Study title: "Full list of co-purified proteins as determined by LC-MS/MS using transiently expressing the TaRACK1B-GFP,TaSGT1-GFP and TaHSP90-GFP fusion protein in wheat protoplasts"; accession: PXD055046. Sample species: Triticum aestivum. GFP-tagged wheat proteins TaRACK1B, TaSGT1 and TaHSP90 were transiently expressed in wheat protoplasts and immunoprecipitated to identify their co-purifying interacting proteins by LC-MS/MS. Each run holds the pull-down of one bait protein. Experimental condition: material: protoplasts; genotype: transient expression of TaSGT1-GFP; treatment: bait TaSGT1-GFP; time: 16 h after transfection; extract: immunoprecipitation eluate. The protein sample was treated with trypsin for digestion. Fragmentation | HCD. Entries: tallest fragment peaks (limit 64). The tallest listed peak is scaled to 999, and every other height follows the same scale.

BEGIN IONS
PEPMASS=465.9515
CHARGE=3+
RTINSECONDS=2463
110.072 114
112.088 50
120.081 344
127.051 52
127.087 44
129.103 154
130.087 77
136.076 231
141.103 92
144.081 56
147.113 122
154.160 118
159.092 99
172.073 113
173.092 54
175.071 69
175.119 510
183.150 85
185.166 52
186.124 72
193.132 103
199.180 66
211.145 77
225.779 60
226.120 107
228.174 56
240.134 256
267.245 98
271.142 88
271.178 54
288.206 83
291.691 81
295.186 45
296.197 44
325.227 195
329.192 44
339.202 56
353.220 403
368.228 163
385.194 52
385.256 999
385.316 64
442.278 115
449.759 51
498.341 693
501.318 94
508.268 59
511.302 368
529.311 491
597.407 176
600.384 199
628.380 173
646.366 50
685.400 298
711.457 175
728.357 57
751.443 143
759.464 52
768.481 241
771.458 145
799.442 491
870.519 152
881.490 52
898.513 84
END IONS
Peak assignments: 175.12 y(1) +R | 288.21 y(2) +L | 385.26 y(3) +P | 193.13 y(3)^2 | 498.34 y(4) +L | 597.41 y(5) +V | 711.46 y(6) +N | 768.48 y(7) +G | 329.19 b(3) +RAT | 442.28 b(4) +L | 529.31 b(5) +S | 628.38 b(6) +V | 685.40 b(7) +G | 799.44 b(8) +N | 898.51 b(9) +V | 449.76 b(9)^2 | 271.18 y(2)-NH3 | 368.23 y(3)-NH3 | 751.44 y(7)-NH3 | 511.30 b(5)-H2O | 881.49 b(9)-NH3 | 501.32 a(5) | 600.38 a(6) | 870.52 a(9) | 172.07 int(GN) | 173.09 int(AT) | 183.15 int(LP-CO) | 211.15 int(LP) | 271.14 int(VGN) | 112.09 imm R-NH3
Candidate peptides: {"RATLSVGNVLPLR": "confident, 99%"}
PTMs: none
Molecular formula: C61H110N20O17
Precursor error: -2.2 ppm
Residues the ladder does not order: R1-T3